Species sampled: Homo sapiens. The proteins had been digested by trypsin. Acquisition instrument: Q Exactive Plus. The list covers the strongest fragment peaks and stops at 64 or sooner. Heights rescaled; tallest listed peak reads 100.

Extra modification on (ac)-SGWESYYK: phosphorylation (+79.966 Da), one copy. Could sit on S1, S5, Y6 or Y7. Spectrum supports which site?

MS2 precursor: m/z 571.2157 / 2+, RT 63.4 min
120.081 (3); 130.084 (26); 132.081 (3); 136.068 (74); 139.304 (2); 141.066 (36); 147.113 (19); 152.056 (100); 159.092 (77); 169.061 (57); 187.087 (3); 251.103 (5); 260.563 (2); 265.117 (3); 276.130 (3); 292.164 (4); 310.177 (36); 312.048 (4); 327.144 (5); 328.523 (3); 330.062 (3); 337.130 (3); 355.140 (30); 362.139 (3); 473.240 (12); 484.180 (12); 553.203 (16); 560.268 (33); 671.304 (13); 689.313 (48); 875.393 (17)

Site: S1. Peptide: (ac)-S(ph)GWESYYK. y4+ at 560.268, y5+ at 689.313 and y6+ at 875.393: consistent with S1, not with S5. ion(s): y4+ at 560.268, y5+ at 689.313 and y6+ at 875.393 | fits: S1 | does not fit: Y6. Checked against y2+ at 310.177, y4+ at 560.268 and y5+ at 689.313: S1 fits, no fit for Y7.

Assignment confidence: 0.99
Fragment assignments:
- 130.084: y1-NH3+
- 147.113: y1+
- 159.092: immonium W
- 169.061: b2-H3PO4+
- 251.103: int. SY
- 292.164: y2-H2O+
- 310.177: y2+
- 355.140: b3-H3PO4+
- 473.240: y3+
- 484.180: b4-H3PO4+
- 560.268: y4+
- 671.304: y5-H2O+
- 689.313: y5+
- 875.393: y6+